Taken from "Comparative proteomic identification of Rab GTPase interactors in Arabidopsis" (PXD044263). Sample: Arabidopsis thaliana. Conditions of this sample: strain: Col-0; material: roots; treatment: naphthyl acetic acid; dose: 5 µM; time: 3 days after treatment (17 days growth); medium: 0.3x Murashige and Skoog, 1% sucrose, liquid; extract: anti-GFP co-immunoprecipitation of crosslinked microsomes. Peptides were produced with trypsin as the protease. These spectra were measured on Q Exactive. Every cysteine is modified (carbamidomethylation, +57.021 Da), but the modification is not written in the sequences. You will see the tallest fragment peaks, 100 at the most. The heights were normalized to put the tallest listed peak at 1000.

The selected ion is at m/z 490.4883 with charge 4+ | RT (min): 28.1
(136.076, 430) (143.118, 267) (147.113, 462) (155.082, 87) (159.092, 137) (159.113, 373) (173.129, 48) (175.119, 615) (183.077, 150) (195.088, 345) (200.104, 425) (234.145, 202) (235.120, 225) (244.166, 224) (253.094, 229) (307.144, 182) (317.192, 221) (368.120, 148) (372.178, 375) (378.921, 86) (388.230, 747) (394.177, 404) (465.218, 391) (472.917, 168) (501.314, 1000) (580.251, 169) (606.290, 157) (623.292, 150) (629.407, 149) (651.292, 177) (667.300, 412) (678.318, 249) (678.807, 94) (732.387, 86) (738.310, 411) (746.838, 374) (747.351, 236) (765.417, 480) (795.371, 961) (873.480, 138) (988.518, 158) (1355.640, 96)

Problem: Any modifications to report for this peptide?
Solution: No, there is none to report.

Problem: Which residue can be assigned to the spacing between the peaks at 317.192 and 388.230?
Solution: That is a gap of 71.038, so it matches alanine (A) (residue mass 71.037).

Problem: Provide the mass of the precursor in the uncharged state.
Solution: Multiplying (m/z − 1.00728) by 4 gives a neutral mass of 1957.924 Da.

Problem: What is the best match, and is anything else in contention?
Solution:
1. VAQAPHDDHDDEKLAAAR [near certain]

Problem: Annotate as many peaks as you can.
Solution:
m/z 143.12: a2
m/z 175.12: y1
m/z 317.19: y3
m/z 368.12: int HDD
m/z 388.23: y4
m/z 501.31: y5
m/z 629.41: y6
m/z 678.32: y12(2+)
m/z 746.84: y13(2+)
m/z 795.37: y14(2+)
m/z 873.48: y8
m/z 988.52: y9
m/z 1355.64: y12

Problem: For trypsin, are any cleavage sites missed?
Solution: missed=1; after K13.